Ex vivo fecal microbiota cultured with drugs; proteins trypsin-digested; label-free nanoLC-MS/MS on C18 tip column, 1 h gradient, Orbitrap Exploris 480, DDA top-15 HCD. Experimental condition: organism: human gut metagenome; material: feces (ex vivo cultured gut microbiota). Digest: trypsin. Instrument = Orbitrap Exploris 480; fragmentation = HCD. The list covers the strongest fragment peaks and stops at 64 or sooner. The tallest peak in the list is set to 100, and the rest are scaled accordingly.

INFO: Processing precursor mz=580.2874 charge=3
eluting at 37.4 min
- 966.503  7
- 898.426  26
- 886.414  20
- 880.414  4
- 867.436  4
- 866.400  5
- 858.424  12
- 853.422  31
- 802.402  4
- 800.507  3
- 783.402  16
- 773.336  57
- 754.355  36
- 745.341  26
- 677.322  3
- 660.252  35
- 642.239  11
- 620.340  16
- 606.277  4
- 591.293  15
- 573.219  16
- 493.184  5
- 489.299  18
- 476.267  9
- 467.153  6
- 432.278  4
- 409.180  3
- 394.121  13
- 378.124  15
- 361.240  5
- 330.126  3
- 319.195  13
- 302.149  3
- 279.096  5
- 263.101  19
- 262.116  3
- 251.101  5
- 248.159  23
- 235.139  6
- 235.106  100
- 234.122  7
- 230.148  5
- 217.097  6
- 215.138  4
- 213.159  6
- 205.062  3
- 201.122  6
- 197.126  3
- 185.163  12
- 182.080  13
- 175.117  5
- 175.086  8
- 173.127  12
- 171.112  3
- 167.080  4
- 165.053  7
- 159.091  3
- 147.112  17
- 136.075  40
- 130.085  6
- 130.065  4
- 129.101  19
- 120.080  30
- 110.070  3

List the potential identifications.
#1 DRGEDSLIVYDDLTK: 99%

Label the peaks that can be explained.
b7 at 773.336 | imm. Y at 136.075 | y6 at 754.355 | b6 at 660.252 | y7 at 853.422 | a7 at 745.341 | y2 at 248.159 | b8 at 886.414 | y1-18 at 129.101 | y1 at 147.112 | b5 at 573.219 | y5 at 591.293 | int(YDD) at 394.121 | a8 at 858.424 | b6-18 at 642.239 | y4 at 476.267 | y8 at 966.503 | y1-17 at 130.085 | y2-18 at 230.148 | y3 at 361.240
Probable co-eluting peptide: DFDYMGLATK [z=2] - b2 at 263.101 | y3 at 319.195 | b3 at 378.124 | y4 at 432.278 | y5 at 489.299 | y6 at 620.340 | y7 at 783.402 | y8 at 898.426